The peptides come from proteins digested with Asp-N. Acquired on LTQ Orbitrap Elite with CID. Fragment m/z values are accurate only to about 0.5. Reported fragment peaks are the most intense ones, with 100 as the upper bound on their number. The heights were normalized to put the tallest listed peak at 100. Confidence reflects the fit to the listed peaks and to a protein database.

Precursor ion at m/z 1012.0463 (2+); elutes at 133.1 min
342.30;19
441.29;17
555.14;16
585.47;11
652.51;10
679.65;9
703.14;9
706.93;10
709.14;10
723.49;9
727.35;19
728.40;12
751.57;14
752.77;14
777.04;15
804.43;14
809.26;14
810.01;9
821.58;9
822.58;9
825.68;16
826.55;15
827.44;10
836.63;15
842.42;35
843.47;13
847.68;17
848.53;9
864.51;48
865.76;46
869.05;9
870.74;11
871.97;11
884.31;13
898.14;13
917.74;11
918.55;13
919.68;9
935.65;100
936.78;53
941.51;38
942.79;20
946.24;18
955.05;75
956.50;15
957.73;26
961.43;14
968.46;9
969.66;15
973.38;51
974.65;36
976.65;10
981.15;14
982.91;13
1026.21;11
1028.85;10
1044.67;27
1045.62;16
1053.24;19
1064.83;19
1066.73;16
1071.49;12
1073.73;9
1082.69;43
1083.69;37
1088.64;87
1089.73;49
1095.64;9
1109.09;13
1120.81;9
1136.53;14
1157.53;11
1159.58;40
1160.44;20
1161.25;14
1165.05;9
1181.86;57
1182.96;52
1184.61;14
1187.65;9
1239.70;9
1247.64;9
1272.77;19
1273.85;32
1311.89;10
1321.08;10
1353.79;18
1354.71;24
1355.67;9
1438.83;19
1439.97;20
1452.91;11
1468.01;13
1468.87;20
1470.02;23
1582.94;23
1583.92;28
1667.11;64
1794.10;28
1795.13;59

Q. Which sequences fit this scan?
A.
1) DLIVNPVLAFVEQNIQNP	confident

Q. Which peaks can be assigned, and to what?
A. b3 342.30, b4 441.29, y5 585.47, b6 652.51, a7 723.49, b7 751.57, a8 836.63, y7 842.42, y7 iso1 843.47, b8-NH3 847.68, b8-NH3 iso1 848.53, b8 864.51, b9-NH3 918.55, b9-NH3 iso1 919.68, b9 935.65, b9 iso1 936.78, y8 941.51, b10 1082.69, b10 iso1 1083.69, y9 1088.64, y9 iso1 1089.73, y10 1159.58, y10 iso1 1160.44, b11 1181.86, b11 iso1 1182.96, y11 1272.77, y12-H2O 1353.79, b13 1438.83, b13 iso1 1439.97, y13 1468.87, y13 iso1 1470.02, y14 1582.94, y14 iso1 1583.92, b16 1794.10, y16 1795.13

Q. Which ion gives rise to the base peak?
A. m/z 935.65 is due to b9, that is, the first 9 residues (DLIVNPVLA), charge 1+.

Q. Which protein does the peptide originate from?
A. Importin subunit beta-1 (kap95, O13864), residues 361 to 378.

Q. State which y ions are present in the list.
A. y5, y7, y8, y9, y10, y11, y13, y14 and y16.